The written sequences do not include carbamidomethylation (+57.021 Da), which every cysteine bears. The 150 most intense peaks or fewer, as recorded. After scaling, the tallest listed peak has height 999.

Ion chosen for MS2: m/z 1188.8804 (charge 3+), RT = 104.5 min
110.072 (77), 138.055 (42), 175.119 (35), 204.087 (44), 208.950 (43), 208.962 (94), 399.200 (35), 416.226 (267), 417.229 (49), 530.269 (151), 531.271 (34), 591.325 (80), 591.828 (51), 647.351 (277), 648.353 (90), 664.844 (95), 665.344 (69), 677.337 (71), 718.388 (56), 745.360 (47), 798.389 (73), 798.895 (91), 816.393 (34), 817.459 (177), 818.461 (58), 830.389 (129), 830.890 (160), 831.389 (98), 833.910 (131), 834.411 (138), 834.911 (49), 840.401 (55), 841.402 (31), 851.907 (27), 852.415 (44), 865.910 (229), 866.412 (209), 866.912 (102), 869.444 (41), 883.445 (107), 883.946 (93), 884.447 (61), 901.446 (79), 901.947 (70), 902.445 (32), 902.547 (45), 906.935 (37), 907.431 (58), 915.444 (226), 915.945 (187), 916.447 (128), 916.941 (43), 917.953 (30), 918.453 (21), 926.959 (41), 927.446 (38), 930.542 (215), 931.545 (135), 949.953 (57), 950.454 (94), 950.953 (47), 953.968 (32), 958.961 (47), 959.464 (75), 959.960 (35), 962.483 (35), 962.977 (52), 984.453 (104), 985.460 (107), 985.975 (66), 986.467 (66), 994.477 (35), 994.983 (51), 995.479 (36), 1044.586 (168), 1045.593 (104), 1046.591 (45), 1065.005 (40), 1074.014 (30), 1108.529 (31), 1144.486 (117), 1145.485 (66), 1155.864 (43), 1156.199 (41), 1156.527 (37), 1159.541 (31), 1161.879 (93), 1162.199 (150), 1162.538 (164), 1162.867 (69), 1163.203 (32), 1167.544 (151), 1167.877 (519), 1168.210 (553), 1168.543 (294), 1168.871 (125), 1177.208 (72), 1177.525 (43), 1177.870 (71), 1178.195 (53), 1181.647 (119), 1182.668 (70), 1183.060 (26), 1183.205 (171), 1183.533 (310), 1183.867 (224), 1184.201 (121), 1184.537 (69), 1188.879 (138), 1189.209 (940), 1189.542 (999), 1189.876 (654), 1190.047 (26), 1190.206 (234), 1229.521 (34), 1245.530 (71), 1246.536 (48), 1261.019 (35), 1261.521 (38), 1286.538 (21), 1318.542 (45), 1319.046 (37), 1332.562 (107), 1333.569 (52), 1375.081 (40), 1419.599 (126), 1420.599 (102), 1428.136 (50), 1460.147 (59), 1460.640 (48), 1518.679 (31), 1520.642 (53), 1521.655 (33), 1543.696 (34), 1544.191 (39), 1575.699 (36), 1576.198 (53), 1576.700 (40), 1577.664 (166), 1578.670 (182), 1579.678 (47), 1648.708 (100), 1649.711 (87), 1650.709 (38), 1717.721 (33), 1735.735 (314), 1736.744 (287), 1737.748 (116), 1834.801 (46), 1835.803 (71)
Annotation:
175.12	y1 +R
416.23	y4 +PGS
530.27	y5 +N
677.34	y6 +F
840.40	y7 +Y
984.45	y9 +GS
1144.49	y10 +C
1245.53	y11 +T
1332.56	y12 +S
1419.60	y13 +S
1520.64	y14 +T
1577.66	y15 +G
1648.71	y16 +A
1735.74	y17 +S
1834.80	y18 +V
1261.02	y24++
647.35	b5
718.39	b6 +A
817.46	b7 +V
930.54	b8 +I
1044.59	b9 +N
1181.65	b10 +H
591.33	b10++
664.84	b11++ +M[+15.9949]
830.39	b14++ +CGN
865.91	b15++ +A
915.44	b16++ +V
958.96	b17++ +S
994.48	b18++ +A
399.20	y4-NH3
1717.72	y17-H2O
906.94	b16-NH3++
949.95	b17-H2O++
950.45	b17-NH3++
985.98	b18-NH3++
1065.01	b20-NH3++
902.55	a8
1167.54	parent-CH4SO+++
1183.21	parent-NH3+++
1188.88	parent+++
110.07	H immonium
417.23	y4 M+1
531.27	y5 M+1
591.83	b10++ M+1
648.35	b5 M+1
665.34	b11++ M+1
818.46	b7 M+1
830.89	b14++ M+1
831.39	b14++ M+2
841.40	y7 M+1
866.41	b15++ M+1
866.91	b15++ M+2
907.43	b16-NH3++ M+1
915.95	b16++ M+1
916.45	b16++ M+2
916.94	b16++ M+3
931.55	b8 M+1
950.95	b17-NH3++ M+1
959.46	b17++ M+1
959.96	b17++ M+2
985.46	y9 M+1
986.47	y9 M+2
994.98	b18++ M+1
995.48	b18++ M+2
1045.59	b9 M+1
1046.59	b9 M+2
1145.49	y10 M+1
1167.88	parent-CH4SO+++ M+1
1168.21	parent-CH4SO+++ M+2
1168.54	parent-CH4SO+++ M+3
1183.53	parent-NH3+++ M+1
1183.87	parent-NH3+++ M+2
1184.20	parent-NH3+++ M+3
1246.54	y11 M+1
1261.52	y24++ M+1
1333.57	y12 M+1
1420.60	y13 M+1
1521.66	y14 M+1
1578.67	y15 M+1
1579.68	y15 M+2
1649.71	y16 M+1
1650.71	y16 M+2
1736.74	y17 M+1
1737.75	y17 M+2
1835.80	y18 M+1
Ranking:
1) RIYVDAVINHM[+15.9949]CGNAVSAGTSSTCGSYFNPGSR, probability 99%
Formula: C148H230N46O51S3
Calculated mass: 3563.5980 Da
Mass error: +6.0 ppm
Share of listed intensity explained: 61%
Bond coverage: 23 of 32
Measured neutral mass: 3563.619 Da
Order not shown by the fragments: R1-D5, C12-N14, G25-S26, P30-S32

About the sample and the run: The analysed material came from Homo sapiens. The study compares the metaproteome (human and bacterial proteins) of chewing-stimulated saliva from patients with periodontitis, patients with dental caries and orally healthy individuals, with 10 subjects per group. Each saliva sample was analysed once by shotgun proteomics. The sample: material: stimulated saliva; extract: LysC and trypsin digest; method: nano-LC C18 reversed phase, Q Exactive HF, top12 DDA HCD. Tandem mass spectra were obtained by HCD.